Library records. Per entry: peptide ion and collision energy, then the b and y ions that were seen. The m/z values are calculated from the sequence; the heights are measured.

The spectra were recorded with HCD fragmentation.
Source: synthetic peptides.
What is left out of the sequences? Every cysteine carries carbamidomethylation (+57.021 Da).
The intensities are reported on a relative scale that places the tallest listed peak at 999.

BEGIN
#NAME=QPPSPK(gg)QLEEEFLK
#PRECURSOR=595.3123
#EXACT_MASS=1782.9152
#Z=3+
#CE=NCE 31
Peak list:
147.113, 280 (y1)
204.136, 90 (y3²⁺)
260.197, 130 (y2)
407.265, 110 (y3)
439.230, 120 (b7²⁺)
536.308, 150 (y4)
639.340, 80 (y9²⁺)
665.350, 430 (y5)
687.867, 999 (y10²⁺)
731.383, 250 (y11²⁺)
779.909, 729 (y12²⁺)
794.393, 679 (y6)
907.477, 609 (y7)
1035.536, 160 (y8)
END

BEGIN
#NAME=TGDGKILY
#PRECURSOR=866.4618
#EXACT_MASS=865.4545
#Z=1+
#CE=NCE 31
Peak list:
159.076, 50 (b2)
182.081, 10 (y1)
274.103, 110 (b3)
331.125, 190 (b4)
459.220, 569 (b5)
536.344, 20 (y4)
572.304, 999 (b6)
593.366, 40 (y5)
685.388, 430 (b7)
END

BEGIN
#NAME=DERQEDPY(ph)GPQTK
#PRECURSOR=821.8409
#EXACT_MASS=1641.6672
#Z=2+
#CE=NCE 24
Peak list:
147.113, 20 (y1)
248.160, 50 (y2)
401.178, 20 (b3)
473.272, 40 (y4)
529.237, 10 (b4)
530.293, 50 (y5)
658.279, 110 (b5)
699.806, 100 (y11²⁺)
748.788, 50 (b12²⁺)
764.327, 549 (y12²⁺)
773.306, 999 (b6)
870.359, 879 (b7)
985.403, 80 (y8)
1113.388, 50 (b8)
1114.445, 10 (y9)
1170.410, 10 (b9)
1395.521, 40 (b11)
END

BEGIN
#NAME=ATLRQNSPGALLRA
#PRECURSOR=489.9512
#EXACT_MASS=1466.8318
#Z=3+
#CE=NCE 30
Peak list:
173.092, 160 (b2)
342.693, 50 (b6²⁺)
349.221, 649 (y7²⁺)
359.240, 20 (y3)
386.209, 170 (b7²⁺)
392.737, 30 (y8²⁺)
442.277, 50 (b4)
463.246, 10 (b9²⁺)
543.361, 130 (y5)
570.336, 60 (b5)
591.839, 70 (y11²⁺)
600.383, 609 (y6)
648.381, 280 (y12²⁺)
684.379, 220 (b6)
689.899, 20 (b13²⁺)
697.436, 999 (y7)
698.905, 110 (y13²⁺)
771.411, 270 (b7)
784.468, 40 (y8)
925.485, 30 (b9)
END